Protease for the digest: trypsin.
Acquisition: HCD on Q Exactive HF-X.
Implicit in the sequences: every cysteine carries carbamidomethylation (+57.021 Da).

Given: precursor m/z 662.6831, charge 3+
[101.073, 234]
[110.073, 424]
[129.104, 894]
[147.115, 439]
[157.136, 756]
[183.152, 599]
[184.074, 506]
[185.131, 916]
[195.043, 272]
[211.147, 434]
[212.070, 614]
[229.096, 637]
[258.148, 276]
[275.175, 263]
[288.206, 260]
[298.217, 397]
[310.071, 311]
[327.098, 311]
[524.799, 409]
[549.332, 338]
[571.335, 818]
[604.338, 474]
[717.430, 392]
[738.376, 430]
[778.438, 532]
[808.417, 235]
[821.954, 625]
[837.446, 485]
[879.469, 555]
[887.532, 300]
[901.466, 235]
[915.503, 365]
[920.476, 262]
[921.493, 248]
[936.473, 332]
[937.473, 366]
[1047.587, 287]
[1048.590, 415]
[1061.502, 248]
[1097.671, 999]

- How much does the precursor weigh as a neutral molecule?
  Taking the proton mass 1.00728 off the m/z and then multiplying by 3 gives 1985.027 Da.

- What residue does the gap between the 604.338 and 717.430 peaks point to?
  Observed difference: 113.092. Matching residue: leucine or isoleucine (L/I). Residue mass: 113.084.

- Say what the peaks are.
  147.115 (y1+) | 275.175 (y2+) | 604.338 (y5+) | 717.430 (y6+) | 887.532 (y8+) | 1097.671 (y10+) | 778.438 (y14++) | 821.954 (y15++) | 879.469 (y16++) | 229.096 (b2+) | 129.104 (y1-H2O+) | 258.148 (y2-NH3+) | 212.070 (b2-NH3+) | 327.098 (b3-NH3+) | 101.073 (immonium Q) | 110.073 (immonium H)

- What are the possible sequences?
  NNDSGYTHPLAVISELQK
Posterior probability: 90%

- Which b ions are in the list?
  b2.

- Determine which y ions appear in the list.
  y1, y2, y5, y6, y8, y10, y14, y15 and y16.